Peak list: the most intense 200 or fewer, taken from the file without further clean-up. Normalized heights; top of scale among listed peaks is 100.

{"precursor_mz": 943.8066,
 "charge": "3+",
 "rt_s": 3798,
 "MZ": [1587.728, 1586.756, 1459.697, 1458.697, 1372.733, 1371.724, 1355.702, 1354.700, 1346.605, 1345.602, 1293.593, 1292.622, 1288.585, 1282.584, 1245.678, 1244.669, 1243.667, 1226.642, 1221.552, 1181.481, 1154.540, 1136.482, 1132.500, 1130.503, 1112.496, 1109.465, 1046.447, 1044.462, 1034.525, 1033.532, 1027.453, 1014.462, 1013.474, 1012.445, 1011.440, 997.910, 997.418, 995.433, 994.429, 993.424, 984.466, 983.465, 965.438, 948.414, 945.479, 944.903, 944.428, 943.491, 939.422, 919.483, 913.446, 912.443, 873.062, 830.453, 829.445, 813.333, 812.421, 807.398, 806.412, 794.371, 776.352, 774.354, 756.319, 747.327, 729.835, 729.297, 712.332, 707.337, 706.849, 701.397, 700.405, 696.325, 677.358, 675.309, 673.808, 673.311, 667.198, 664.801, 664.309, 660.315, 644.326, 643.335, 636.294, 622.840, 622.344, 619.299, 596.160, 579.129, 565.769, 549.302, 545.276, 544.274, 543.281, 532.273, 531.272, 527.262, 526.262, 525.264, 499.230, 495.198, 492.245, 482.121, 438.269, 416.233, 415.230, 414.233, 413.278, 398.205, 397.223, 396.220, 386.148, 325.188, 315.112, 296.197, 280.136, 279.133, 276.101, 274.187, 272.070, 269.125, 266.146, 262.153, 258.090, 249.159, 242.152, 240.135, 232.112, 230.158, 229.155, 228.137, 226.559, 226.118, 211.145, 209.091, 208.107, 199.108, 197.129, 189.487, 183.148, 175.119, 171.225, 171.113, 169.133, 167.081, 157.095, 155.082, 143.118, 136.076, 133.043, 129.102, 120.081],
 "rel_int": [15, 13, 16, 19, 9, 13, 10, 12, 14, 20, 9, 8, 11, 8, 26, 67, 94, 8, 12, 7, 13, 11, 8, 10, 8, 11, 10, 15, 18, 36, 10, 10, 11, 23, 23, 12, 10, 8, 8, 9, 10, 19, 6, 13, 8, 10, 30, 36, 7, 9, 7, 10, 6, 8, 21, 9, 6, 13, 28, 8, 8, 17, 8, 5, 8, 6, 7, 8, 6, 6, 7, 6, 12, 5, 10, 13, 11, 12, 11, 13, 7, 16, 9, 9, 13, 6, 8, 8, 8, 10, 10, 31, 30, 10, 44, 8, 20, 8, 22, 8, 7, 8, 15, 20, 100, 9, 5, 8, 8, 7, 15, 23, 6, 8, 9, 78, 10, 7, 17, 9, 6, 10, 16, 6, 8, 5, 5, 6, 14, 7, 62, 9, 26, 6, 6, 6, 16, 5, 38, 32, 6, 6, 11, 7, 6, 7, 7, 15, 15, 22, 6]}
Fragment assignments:
y4: 415.23
y5 +E: 544.27
y6 +V: 643.34
y7 +Y: 806.41
y8 +L: 919.48
y9 +N: 1033.53
y11 +PI: 1243.67
y11²⁺: 622.34
y12 +Q: 1371.72
b4: 414.23
b5 +E: 543.28
b9: 912.44
b10 +A: 983.47
b10²⁺: 492.25
b11 +M(ox): 1130.50
b11²⁺: 565.77
b13 +GT: 1288.59
b14 +G: 1345.60
b14²⁺: 673.31
b15 +I: 1458.70
b15²⁺: 729.84
b16 +Q: 1586.76
y1-H2O: 129.10
y4-H2O: 397.22
y4-NH3: 398.21
y5-H2O: 526.26
y11-NH3: 1226.64
y12-NH3: 1354.70
y12-H2O²⁺: 677.36
b2-H2O: 240.14
b4-H2O: 396.22
b4-NH3²⁺: 199.11
b5-H2O: 525.26
b11-H2O: 1112.50
b13-NH3²⁺: 636.29
b14-H2O²⁺: 664.31
b14-NH3²⁺: 664.80
int(GI-CO): 143.12
int(PG): 155.08
int(GI): 171.11
int(PI-CO): 183.15
int(PI): 211.15
int(QP): 226.12
int(IQ): 242.15
int(PGN): 269.13
int(AM(ox)G): 276.10
int(PIN): 325.19
int(PINL): 438.27
int(PINLYV): 700.41
immonium Y: 136.08
y4 M+1: 416.23
y5-H2O M+1: 527.26
y5 M+1: 545.28
y11²⁺ M+1: 622.84
b14²⁺ M+1: 673.81
b9 M+1: 913.45
b10 M+1: 984.47
y11 M+1: 1244.67
y11 M+2: 1245.68
b14 M+1: 1346.61
y12-NH3 M+1: 1355.70
y12 M+1: 1372.73
b15 M+1: 1459.70
Plausible peptides: {"KEGVEPTGNAM(ox)GTGIQPINLYVEPGNK": "near certain"}
Molecular formula: C122H197N33O42S | Theoretical neutral mass: 2828.4015 Da | Error: -1.2 ppm | Matched intensity: 50% | Cleavages seen: 15 of 26 | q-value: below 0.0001 | Protein match: Zn-dependent protease-like protein (Ferpe_1908, H9UEL4) | Position in protein: 314-340 | Organism: Fervidobacterium pennivorans | Residues whose order the peaks leave open: K1-V4, P6-N9, G12-T13, P17-I18, P24-K27

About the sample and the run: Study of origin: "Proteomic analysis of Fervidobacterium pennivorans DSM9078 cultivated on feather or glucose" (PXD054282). The specimen is from Fervidobacterium pennivorans DSM 9078. The sample: strain: DSM 9078; genome: CP003260. For digestion, trypsin was used. Instrument | Orbitrap Exploris 480.